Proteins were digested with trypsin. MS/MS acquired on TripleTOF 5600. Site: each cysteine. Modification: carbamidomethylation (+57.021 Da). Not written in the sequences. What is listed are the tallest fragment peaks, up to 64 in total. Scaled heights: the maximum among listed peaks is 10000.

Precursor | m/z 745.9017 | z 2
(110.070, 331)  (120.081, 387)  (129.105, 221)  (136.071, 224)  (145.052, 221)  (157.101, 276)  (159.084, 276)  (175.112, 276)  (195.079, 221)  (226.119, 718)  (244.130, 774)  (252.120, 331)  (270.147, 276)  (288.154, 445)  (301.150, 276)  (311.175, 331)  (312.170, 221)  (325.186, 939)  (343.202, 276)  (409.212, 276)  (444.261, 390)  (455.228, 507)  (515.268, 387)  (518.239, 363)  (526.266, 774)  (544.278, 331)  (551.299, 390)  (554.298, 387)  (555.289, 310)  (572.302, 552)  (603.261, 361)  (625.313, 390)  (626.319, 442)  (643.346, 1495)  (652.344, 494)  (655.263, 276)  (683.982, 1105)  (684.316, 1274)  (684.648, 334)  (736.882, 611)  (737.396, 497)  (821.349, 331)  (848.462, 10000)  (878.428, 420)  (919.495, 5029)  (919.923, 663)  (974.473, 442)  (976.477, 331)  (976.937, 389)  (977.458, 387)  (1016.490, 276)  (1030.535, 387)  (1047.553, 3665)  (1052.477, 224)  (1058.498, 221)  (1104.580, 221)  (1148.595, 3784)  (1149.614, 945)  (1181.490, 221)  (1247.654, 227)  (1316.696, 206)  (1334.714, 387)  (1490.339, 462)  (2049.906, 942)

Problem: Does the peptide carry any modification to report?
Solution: No modification to report.

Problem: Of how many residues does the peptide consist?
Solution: 15 residues.

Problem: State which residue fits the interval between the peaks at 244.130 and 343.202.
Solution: That is a gap of 99.072, so it matches valine (V) (residue mass 99.068).

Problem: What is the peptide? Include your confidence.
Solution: GVSVTQAPVTATGFR [high, 99%]

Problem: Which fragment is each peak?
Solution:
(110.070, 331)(unknown)  (120.081, 387)(imm. F)  (129.105, 221)(unknown)  (136.071, 224)(unknown)  (145.052, 221)(unknown)  (157.101, 276)(unknown)  (159.084, 276)(unknown)  (175.112, 276)(unknown)  (195.079, 221)(unknown)  (226.119, 718)(b_3-H2O)  (244.130, 774)(b_3)  (252.120, 331)(unknown)  (270.147, 276)(unknown)  (288.154, 445)(unknown)  (301.150, 276)(TQA internal)  (311.175, 331)(unknown)  (312.170, 221)(unknown)  (325.186, 939)(b_4-H2O)  (343.202, 276)(b_4)  (409.212, 276)(unknown)  (444.261, 390)(unknown)  (455.228, 507)(unknown)  (515.268, 387)(y_10-H2O++)  (518.239, 363)(unknown)  (526.266, 774)(unknown)  (544.278, 331)(unknown)  (551.299, 390)(y_5)  (554.298, 387)(b_6-H2O)  (555.289, 310)(unknown)  (572.302, 552)(b_6)  (603.261, 361)(unknown)  (625.313, 390)(unknown)  (626.319, 442)(b_7-NH3)  (643.346, 1495)(b_7)  (652.344, 494)(y_6)  (655.263, 276)(unknown)  (683.982, 1105)(unknown)  (684.316, 1274)(unknown)  (684.648, 334)(unknown)  (736.882, 611)(parent-H2O++)  (737.396, 497)(parent-NH3++)  (821.349, 331)(unknown)  (848.462, 10000)(y_8)  (878.428, 420)(unknown)  (919.495, 5029)(y_9)  (919.923, 663)(unknown)  (974.473, 442)(unknown)  (976.477, 331)(unknown)  (976.937, 389)(unknown)  (977.458, 387)(unknown)  (1016.490, 276)(unknown)  (1030.535, 387)(y_10-NH3)  (1047.553, 3665)(y_10)  (1052.477, 224)(unknown)  (1058.498, 221)(unknown)  (1104.580, 221)(unknown)  (1148.595, 3784)(y_11)  (1149.614, 945)(unknown)  (1181.490, 221)(unknown)  (1247.654, 227)(y_12)  (1316.696, 206)(b_14)  (1334.714, 387)(y_13)  (1490.339, 462)(unknown)  (2049.906, 942)(unknown)

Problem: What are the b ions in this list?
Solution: b3, b4, b6, b7 and b14.

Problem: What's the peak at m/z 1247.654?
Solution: m/z 1247.654 is assigned as y_12, that is, the last 12 residues (VTQAPVTATGFR), charge 1+.

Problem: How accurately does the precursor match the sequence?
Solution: Against the calculated m/z of 745.9017, the error is 0.0 ppm.